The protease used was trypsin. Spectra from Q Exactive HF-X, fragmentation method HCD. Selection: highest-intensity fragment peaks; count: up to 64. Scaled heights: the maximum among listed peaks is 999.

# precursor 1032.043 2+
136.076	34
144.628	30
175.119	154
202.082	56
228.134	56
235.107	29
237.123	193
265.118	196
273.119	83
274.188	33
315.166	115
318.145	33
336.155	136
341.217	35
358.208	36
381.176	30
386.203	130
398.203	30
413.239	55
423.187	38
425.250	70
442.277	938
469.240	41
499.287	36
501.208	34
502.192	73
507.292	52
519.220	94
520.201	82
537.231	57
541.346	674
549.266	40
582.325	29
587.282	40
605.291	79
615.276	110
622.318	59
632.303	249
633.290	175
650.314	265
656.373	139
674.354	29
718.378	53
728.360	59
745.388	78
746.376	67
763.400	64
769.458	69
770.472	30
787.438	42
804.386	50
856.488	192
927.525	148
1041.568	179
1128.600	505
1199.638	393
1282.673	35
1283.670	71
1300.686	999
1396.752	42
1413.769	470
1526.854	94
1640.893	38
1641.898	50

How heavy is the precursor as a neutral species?
From (m/z − 1.00728) × 2 we get 2062.071 Da.

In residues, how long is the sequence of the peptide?
Residues: 20.

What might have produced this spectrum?
1. TYASNLITASNASLDVPAVR (0.99)

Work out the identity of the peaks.
136.076 [Y immonium]; 175.119 [y1]; 202.082 [int. SN]; 228.134 [int. NL]; 235.107 [int. YA]; 237.123 [a2]; 265.118 [b2]; 273.119 [int. ASN]; 274.188 [y2]; 315.166 [int. SNL]; 318.145 [b3-H2O]; 336.155 [b3]; 341.217 [int. NLI]; 386.203 [int. ASNL]; 423.187 [b4]; 425.250 [y4-NH3]; 442.277 [y4]; 519.220 [b5-H2O]; 520.201 [b5-NH3]; 537.231 [b5]; 541.346 [y5]; 622.318 [a6]; 632.303 [b6-H2O]; 633.290 [b6-NH3]; 650.314 [b6]; 656.373 [y6]; 745.388 [b7-H2O]; 746.376 [b7-NH3]; 763.400 [b7]; 769.458 [y7]; 856.488 [y8]; 927.525 [y9]; 1041.568 [y10]; 1128.600 [y11]; 1199.638 [y12]; 1282.673 [y13-H2O]; 1283.670 [y13-NH3]; 1300.686 [y13]; 1396.752 [y14-NH3]; 1413.769 [y14]; 1526.854 [y15]; 1640.893 [y16]; 1641.898 [y16 iso1]